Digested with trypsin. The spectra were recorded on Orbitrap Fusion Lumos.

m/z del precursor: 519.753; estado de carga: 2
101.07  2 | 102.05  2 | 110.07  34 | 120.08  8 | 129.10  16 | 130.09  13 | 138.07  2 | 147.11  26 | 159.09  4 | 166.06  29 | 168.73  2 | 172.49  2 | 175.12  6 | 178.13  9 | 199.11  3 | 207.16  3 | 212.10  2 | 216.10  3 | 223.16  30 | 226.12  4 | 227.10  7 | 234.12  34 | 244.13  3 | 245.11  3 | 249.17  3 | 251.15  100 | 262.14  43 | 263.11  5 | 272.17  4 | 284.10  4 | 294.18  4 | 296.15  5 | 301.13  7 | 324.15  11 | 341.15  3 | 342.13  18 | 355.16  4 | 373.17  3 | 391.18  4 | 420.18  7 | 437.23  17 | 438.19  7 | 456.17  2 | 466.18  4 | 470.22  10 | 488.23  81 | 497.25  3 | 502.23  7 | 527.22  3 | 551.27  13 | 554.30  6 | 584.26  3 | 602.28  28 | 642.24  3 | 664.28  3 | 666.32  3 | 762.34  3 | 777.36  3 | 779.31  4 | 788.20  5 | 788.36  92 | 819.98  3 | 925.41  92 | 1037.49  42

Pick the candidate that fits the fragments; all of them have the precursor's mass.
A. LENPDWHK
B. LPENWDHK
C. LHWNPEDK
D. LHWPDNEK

Pick C, LHWNPEDK. Looking at matched b and y ions, we get 2 for A, 2 for B, 10 for C and 6 for D.

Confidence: 99%
Fragment annotation: 251.15 is b2 | 788.36 is y6 | 925.41 is y7 | 488.23 is y4 | 262.14 is y2 | 110.07 is imm(H) | 223.16 is a2 | 602.28 is y5 | 147.11 is y1 | 342.13 is int. PED | 437.23 is b3 | 129.10 is y1-H2O | 130.09 is y1-NH3 | 551.27 is b4 | 324.15 is int. HW | 470.22 is y4-H2O | 301.13 is int. WN | 227.10 is int. PE | 438.19 is b7-NH3(2+) | 296.15 is int. HW-CO | 159.09 is imm(W) | 391.18 is y3 | 527.22 is int. WNPE | 199.11 is int. PE-CO | 244.13 is y2-H2O | 373.17 is y3-H2O | 341.15 is int. NPE | 584.26 is y5-H2O | 245.11 is y2-NH3 | 102.05 is imm(E) | 456.17 is int. NPED | 212.10 is int. NP